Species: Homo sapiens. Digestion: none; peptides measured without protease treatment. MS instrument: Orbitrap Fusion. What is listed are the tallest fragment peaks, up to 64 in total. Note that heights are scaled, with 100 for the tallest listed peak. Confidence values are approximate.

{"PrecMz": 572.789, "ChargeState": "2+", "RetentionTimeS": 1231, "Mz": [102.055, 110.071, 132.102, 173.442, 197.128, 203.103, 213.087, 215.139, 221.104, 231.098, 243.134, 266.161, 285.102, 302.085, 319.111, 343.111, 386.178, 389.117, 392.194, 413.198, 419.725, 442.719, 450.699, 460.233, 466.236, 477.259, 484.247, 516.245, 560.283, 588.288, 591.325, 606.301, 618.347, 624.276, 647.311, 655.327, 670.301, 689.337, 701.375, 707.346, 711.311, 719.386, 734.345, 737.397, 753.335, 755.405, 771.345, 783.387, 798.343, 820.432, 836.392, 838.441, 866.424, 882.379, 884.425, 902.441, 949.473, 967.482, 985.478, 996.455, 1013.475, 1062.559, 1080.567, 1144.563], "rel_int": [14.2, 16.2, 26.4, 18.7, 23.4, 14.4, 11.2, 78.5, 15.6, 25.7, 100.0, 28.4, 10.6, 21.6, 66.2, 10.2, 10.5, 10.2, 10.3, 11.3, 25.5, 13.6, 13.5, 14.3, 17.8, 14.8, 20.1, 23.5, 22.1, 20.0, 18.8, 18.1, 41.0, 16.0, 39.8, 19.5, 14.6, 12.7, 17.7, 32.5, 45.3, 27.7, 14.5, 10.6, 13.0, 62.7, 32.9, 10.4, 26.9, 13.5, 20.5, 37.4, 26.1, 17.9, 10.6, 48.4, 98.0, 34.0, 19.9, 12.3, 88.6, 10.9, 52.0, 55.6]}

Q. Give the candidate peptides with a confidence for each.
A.
- IEM(ox)HKQTEI | 0.99

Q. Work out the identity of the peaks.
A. imm(E) at 102.055 | imm(H) at 110.071 | y1 at 132.102 | a2 at 215.139 | b2 at 243.134 | b6++ at 392.194 | int M(ox)HK at 413.198 | b7++ at 442.719 | y8-CH4SO++ at 484.247 | y8++ at 516.245 | b5-CH4SO at 591.325 | y5 at 618.347 | b5 at 655.327 | b6-CH4SO at 719.386 | y6-H2O at 737.397 | y6 at 755.405 | b6 at 783.387 | b7-CH4SO at 820.432 | y7-CH4SO at 838.441 | b7-H2O at 866.424 | b7 at 884.425 | y7 at 902.441 | b8-CH4SO at 949.473 | y8-CH4SO at 967.482 | a8 at 985.478 | b8-NH3 at 996.455 | b8 at 1013.475 | precursor at 1144.563

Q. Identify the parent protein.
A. Transducin-like enhancer protein 1 (TLE1, Q04724), residues 73 to 81; number of other genes with the same peptide: 1.

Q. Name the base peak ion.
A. Peak m/z 243.134 -> b2: the first 2 residues (IE), charge 1+.

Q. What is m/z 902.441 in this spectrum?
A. The ion y7 accounts for m/z 902.441: the last 7 residues (MHKQTEI), charge 1+.